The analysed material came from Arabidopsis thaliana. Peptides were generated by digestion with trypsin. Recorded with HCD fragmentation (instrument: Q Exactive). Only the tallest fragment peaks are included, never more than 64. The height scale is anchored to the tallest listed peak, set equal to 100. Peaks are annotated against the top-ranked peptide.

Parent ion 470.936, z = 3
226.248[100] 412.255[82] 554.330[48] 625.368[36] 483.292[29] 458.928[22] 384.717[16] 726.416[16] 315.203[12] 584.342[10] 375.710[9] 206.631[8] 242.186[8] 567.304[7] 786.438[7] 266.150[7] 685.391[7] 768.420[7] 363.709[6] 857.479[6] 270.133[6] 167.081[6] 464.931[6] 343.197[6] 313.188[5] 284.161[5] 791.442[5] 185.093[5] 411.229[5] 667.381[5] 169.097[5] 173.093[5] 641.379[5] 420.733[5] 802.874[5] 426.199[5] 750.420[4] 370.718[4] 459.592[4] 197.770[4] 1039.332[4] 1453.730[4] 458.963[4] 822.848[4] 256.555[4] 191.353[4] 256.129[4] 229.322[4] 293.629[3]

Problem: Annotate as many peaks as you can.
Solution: 315.203 is y3; 412.255 is y4; 206.631 is y4++; 483.292 is y5; 554.330 is y6; 625.368 is y7; 313.188 is y7++; 726.416 is y8; 363.709 is y8++; 242.186 is b2; 584.342 is b6; 685.391 is b7; 343.197 is b7++; 786.438 is b8; 857.479 is b9; 284.161 is b6-NH3++; 667.381 is b7-H2O; 768.420 is b8-H2O; 384.717 is b8-H2O++; 420.733 is b9-NH3++; 464.931 is parent-H2O+++; 167.081 is int. SP-H2O; 169.097 is int. AP; 173.093 is int. AT; 185.093 is int. SP; 256.129 is int. PSA; 266.150 is int. APP

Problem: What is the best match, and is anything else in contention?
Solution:
  IKSPSATTAAAPPAK	99%

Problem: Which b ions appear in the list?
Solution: b2, b6, b7, b8 and b9.

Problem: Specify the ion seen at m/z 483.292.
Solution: The peak at m/z 483.292 comes from y5, that is, the last 5 residues (APPAK), charge 1+.

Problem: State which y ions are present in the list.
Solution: y3, y4, y5, y6, y7 and y8.